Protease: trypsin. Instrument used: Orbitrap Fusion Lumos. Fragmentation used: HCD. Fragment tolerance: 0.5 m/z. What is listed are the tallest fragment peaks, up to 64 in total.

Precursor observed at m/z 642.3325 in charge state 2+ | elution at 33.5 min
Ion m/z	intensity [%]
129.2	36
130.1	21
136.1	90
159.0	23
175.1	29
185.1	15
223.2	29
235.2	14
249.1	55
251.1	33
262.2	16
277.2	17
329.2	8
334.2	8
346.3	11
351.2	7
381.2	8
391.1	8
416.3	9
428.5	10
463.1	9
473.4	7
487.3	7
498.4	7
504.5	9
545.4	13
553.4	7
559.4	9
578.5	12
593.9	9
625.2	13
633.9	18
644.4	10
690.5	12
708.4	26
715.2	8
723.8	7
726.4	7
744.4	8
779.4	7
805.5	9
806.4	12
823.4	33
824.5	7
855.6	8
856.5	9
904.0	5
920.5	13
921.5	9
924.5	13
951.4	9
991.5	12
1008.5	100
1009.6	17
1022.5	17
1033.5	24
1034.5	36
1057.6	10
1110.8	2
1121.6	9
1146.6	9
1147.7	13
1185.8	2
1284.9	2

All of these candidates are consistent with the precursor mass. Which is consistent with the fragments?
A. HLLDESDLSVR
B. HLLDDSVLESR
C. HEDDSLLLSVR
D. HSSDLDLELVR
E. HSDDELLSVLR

(B)
Series b and y, matched ions: 6 for A, 12 for B, 3 for C, 3 for D and 4 for E.

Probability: 99%
Annotation: y1 (175.1), a2 (223.2), b2 (251.1), y2 (262.2), b3-H2O (346.3), y3 (391.1), y4-NH3 (487.3), y6 (690.5), y7 (805.5), y8 (920.5), y8+i (921.5), b9 (1022.5), y9 (1033.5), y10 (1146.6)